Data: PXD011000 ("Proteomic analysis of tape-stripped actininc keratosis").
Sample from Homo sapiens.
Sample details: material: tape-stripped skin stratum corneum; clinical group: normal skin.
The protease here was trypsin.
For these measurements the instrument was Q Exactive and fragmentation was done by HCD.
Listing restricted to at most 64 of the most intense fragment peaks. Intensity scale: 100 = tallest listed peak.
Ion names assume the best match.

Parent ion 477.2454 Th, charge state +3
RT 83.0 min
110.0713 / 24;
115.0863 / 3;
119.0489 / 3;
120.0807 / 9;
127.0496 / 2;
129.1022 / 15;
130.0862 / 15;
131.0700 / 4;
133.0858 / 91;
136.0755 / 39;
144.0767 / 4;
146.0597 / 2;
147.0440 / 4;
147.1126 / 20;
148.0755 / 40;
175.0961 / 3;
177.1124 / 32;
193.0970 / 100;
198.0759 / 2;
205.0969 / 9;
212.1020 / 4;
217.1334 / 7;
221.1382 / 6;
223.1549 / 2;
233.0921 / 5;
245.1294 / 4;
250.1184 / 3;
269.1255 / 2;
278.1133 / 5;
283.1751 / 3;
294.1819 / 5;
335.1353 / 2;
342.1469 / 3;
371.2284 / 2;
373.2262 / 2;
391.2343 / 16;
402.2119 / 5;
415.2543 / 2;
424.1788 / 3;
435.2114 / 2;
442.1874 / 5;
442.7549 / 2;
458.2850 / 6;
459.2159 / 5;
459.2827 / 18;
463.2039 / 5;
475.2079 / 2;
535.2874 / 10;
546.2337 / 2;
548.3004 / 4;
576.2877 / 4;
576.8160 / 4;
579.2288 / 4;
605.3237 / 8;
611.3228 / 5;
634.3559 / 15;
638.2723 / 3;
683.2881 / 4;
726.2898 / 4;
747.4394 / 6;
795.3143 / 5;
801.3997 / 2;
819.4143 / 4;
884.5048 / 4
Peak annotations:
147.1126: y1
294.1819: y2
391.2343: y3
535.2874: y5
634.3559: y6
747.4394: y7
884.5048: y8
442.7549: y8 2+
548.3004: y10 2+
576.8160: y11 2+
605.3237: y12 2+
278.1133: b2
335.1353: b3
546.2337: b5
683.2881: b6
342.1469: b6 2+
129.1022: y1-H2O
130.0862: y1-NH3
373.2262: y3-H2O
193.0970: a1
250.1184: a2
212.1020: internal PN
217.1334: internal PF-CO
245.1294: internal PF
269.1255: internal GPN
110.0713: immonium H
120.0807: immonium F
136.0755: immonium Y
Proposed peptide: (cam)-YGGPNHIVGSPFK (prob. 0.85)
PTMs: carbamidomethylation on the N-terminus | Calculated mass: 1428.7150 Da | Intensity explained: 53% | Bond coverage: 10 of 12 | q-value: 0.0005 | From protein: Filamin-B (FLNB, O75369) | Residues: 2456-2468 | Neutral mass: 1428.714 Da | Order not fixed by the main ion series: P4-N5, G9-S10